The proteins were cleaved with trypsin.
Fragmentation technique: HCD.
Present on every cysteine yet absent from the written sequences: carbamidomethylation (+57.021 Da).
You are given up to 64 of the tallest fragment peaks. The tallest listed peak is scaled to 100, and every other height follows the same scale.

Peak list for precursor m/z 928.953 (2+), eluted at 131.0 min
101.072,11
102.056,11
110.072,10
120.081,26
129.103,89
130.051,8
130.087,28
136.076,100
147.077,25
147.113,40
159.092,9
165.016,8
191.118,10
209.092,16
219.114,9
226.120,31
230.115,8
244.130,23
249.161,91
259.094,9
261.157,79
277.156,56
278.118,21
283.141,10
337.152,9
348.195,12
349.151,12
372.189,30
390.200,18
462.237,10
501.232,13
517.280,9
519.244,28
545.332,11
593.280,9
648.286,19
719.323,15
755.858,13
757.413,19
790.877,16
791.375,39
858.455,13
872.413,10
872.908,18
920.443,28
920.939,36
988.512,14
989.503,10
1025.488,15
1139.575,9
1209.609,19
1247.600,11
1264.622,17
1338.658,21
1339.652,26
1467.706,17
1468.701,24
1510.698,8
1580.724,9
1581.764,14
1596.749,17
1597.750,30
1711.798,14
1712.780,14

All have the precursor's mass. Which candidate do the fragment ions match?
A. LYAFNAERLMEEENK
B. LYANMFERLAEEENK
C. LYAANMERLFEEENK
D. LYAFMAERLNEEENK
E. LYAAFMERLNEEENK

Option B. A count of matched b and y ions gives 14 for A, 19 for B, 14 for C, 14 for D and 14 for E.

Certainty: confident
Assignments:
| m/z | ion |
|---|---|
| 102.06 | Imm-E |
| 120.08 | Imm-F |
| 129.10 | y1-H2O+ |
| 130.09 | y1-NH3+ |
| 136.08 | Imm-Y |
| 147.11 | y1+ |
| 244.13 | y2-NH3+ |
| 249.16 | a2+ |
| 259.09 | int(EE) |
| 261.16 | y2+ |
| 277.16 | b2+ |
| 348.20 | b3+ |
| 349.15 | int(YAN) |
| 372.19 | y3-H2O+ |
| 390.20 | y3+ |
| 462.24 | b4+ |
| 501.23 | y4-H2O+ |
| 519.24 | y4+ |
| 593.28 | b5+ |
| 648.29 | y5+ |
| 719.32 | y6+ |
| 790.88 | y13++ |
| 872.41 | y14++ |
| 872.91 | y14++ isotope |
| 920.44 | prec-NH3++ |
| 920.94 | prec-NH3++ isotope |
| 988.51 | y8+ |
| 1025.49 | b8+ |
| 1209.61 | b10+ |
| 1247.60 | y10-NH3+ |
| 1264.62 | y10+ |
| 1338.66 | b11+ |
| 1339.65 | b11+ isotope |
| 1467.71 | b12+ |
| 1468.70 | b12+ isotope |
| 1596.75 | b13+ |
| 1597.75 | b13+ isotope |